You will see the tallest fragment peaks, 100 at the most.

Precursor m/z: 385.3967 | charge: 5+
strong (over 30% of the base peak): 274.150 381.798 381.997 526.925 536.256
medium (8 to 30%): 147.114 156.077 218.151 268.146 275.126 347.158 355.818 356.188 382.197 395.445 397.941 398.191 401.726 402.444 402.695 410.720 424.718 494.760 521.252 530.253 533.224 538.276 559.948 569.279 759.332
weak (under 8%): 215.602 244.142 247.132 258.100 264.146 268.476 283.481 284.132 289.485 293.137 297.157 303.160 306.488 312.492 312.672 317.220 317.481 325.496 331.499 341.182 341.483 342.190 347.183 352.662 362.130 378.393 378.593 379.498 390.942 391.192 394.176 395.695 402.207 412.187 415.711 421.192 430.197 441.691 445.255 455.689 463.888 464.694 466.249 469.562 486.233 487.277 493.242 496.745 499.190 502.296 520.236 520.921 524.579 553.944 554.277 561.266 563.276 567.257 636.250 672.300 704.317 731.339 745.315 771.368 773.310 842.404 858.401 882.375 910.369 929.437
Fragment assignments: 147.114 y1, 218.151 y2, 317.220 y3, 401.726 y7++, 466.249 y8++, 494.760 y9++, 538.276 y10++, 244.142 b2, 487.277 b4, 312.672 b5++, 356.188 b6++, 424.718 b7++, 283.481 b7+++, 312.492 b8+++, 496.745 b9++, 331.499 b9+++, 561.266 b10++, 469.562 b12+++, 493.242 b13+++, 536.256 b14+++, 569.279 b15+++, 347.183 b6-H2O++, 415.711 b7-H2O++, 381.798 precursor-H2O^5, 381.997 precursor-NH3^5, 486.233 internal EERA, 382.197 precursor-NH3^5 13C
Likeliest peptide: SRSRHSHSGEERAEVAK [0.99]
Elemental formula: C76H127N31O28; Explained intensity: 38%; Bonds covered: 13 of 16; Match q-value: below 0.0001

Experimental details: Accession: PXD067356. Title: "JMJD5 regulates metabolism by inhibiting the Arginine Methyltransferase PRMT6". Organisms in this study: Homo sapiens and Mus musculus. Experimental condition: genotype: JMJD5 catalytically dead mutant. The enzyme used for digestion was trypsin. The measurements used Orbitrap Fusion Lumos as the mass spectrometer and HCD for fragmentation.